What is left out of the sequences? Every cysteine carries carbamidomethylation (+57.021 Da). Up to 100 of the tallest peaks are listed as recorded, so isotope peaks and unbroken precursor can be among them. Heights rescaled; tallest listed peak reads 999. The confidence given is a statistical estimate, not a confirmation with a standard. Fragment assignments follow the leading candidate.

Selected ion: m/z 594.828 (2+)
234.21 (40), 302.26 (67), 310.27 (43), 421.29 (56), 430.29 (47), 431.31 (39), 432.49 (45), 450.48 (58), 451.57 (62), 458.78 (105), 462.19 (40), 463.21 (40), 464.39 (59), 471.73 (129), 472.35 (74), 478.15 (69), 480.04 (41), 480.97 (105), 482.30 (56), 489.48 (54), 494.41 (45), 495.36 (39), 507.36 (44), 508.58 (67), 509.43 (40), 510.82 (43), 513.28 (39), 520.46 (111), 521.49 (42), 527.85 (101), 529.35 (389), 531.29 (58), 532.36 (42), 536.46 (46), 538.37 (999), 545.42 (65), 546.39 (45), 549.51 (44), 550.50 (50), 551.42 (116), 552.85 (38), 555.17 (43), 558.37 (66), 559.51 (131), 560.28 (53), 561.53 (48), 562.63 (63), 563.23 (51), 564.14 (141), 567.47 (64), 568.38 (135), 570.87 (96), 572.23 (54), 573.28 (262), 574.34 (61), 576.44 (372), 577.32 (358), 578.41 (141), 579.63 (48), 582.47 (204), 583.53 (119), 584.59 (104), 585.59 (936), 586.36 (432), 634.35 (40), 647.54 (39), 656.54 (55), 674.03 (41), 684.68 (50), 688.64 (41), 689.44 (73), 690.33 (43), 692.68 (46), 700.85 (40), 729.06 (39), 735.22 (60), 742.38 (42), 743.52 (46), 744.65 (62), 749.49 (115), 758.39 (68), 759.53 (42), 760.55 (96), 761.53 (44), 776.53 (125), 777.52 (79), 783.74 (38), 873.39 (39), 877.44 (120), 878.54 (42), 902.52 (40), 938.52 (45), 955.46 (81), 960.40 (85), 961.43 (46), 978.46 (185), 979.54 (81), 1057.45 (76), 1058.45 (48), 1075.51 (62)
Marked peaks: 234.21 is y2, 462.19 is y4, 576.44 is y5, 689.44 is y6, 776.53 is y7, 877.44 is y8, 978.46 is y9, 1075.51 is y10, 538.37 is y10²⁺, 955.46 is b9, 558.37 is y5-H2O, 758.39 is y7-H2O, 480.97 is y9-H2O²⁺, 529.35 is y10-H2O²⁺, 482.30 is b5-H2O, 938.52 is b9-NH3, 585.59 is precursor-H2O²⁺, 690.33 is y6 13C, 777.52 is y7 13C, 878.54 is y8 13C, 979.54 is y9 13C
Top candidate: IPTTSINVESK (99%)
PTMs: none
Matched intensity: 40%
Cleavages seen: 8 of 10
Protein: Phospholipid/glycerol acyltransferase domain-containing protein (A0A8W8MJH5)
Residues: 675-685
Neutral mass: 1187.641 Da
Residues whose order the peaks leave open: V8-E9, S10-K11

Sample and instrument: The sample originates from Magallana gigas. Conditions of this sample: material: gill mitochondria; extract: phosphoprotein-enriched mitochondrial proteins. Proteins were cut into peptides with trypsin. The fragment scans are low resolution (about ±0.5 m/z).